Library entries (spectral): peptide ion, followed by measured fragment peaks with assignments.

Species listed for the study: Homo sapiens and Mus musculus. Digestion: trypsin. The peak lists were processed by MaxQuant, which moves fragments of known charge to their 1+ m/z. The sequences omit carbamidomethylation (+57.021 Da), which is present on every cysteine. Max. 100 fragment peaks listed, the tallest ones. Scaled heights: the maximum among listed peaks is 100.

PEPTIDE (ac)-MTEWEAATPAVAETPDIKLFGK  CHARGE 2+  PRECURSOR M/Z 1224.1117
129.102 (2) [y1-H2O]
159.091 (4) [Imm-W]
204.133 (2) [y2]
212.181 (2)
231.097 (2) [int(TE)]
242.149 (7) [int(AVA)]
275.104 (2) [b2]
316.126 (2) [int(EW)]
351.201 (2) [y3]
372.951 (1)
386.136 (7) [b3-H2O]
387.166 (2) [int(WEA)]
404.146 (17) [b3]
444.217 (1)
445.243 (3)
486.217 (11)
538.299 (1)
590.223 (17) [b4]
592.217 (1)
592.379 (2) [y5]
705.457 (4) [y6]
719.264 (24) [b5]
786.413 (1)
790.303 (24) [b6]
861.341 (13) [b7]
896.695 (1)
917.539 (10) [y8]
962.379 (12) [b8]
1018.558 (2)
1019.593 (1)
1077.843 (2)
1150.164 (2)
1156.553 (2)
1156.792 (4)
1215.105 (2) [p-H2O²⁺]
1218.652 (9) [y11]
1226.581 (2)
1237.537 (2)
1239.103 (2)
1335.209 (2)
1439.639 (2)
1485.508 (2)
1485.818 (73) [y14]
1486.457 (2)
1488.788 (2)
1519.670 (2)
1520.626 (2)
1586.873 (9) [y15]
1587.835 (6)
1588.817 (2)
1593.769 (2)
1657.875 (5)
1658.916 (2)
1728.907 (3)
1729.946 (2)
1858.962 (2)
2097.748 (2)
2312.555 (7)
2448.156 (17)
3073.484 (100)
3430.637 (13)
Confidence: 0.99